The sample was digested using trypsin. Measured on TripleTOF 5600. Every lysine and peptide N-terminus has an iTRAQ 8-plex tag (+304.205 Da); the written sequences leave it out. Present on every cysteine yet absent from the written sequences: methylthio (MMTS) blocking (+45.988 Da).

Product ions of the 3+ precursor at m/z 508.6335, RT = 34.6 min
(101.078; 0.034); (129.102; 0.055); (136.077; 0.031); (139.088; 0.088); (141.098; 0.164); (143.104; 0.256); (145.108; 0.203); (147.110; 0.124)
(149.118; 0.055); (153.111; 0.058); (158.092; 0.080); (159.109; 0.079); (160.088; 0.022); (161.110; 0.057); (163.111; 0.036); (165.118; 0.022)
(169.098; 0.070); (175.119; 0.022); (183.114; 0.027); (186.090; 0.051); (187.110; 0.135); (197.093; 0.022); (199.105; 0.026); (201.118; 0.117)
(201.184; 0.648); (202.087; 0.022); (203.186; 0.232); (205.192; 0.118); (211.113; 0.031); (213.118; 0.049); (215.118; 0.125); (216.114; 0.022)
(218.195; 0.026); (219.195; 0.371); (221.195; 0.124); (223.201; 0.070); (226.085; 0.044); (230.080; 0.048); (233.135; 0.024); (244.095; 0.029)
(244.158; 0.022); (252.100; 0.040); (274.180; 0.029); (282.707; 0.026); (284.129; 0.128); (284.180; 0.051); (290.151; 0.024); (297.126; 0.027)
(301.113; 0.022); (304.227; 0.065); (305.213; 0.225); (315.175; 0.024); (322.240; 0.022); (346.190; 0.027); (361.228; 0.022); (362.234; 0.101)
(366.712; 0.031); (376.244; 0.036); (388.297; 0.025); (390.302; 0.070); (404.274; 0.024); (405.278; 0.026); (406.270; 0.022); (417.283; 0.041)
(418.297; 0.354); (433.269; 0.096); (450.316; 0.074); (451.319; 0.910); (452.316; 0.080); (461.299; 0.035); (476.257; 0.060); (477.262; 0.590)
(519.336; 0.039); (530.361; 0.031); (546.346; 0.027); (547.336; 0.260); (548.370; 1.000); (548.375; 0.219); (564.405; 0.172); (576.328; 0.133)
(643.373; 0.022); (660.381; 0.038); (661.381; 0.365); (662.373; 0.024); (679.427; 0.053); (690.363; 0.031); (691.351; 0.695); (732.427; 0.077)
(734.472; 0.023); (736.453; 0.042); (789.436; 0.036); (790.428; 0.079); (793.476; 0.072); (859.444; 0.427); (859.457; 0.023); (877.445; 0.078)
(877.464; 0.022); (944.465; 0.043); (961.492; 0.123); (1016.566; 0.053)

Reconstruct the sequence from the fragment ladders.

The neutral mass is 1522.879 Da for the 3+ precursor at m/z 508.6335.

Start at 19.018 (water plus a proton) and follow the y series from the C-terminus:
y1 451.319: +432.301 = K(+304.21)
y2 548.370: +97.051 = P
y4 734.472: +186.102 = a gap that could be S + V
From the final y ion to the full peptide (MH+): 789.41 = a gap (residues unknown)

The b series goes from the N-terminus, and its starting value is a proton (1.007):
b1 362.234: +361.227 = G with the terminal +304.21
b2 477.262: +115.028 = D
b3 576.328: +99.066 = V
b4 691.351: +115.023 = D
b5 790.428: +99.077 = V
b6 877.464: +87.036 = S
The whole peptide (MH+ - H2O) lies 628.41 above the last b ion, matching a gap (residues unknown)

From b 877.464, y 548.370 and the neutral mass: 99.06 = V

This spectrum was matched to GDVDVSVPK, which has a computed mass of 1522.882 Da.

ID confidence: 0.99
Fragment assignments: 305.213: whole tag | 362.234: b1 | 451.319: y1 | 477.262: b2 | 530.361: y2-H2O | 548.370: y2 | 576.328: b3 | 691.351: b4 | 734.472: y4 | 790.428: b5 | 859.444: b6-H2O | 877.464: b6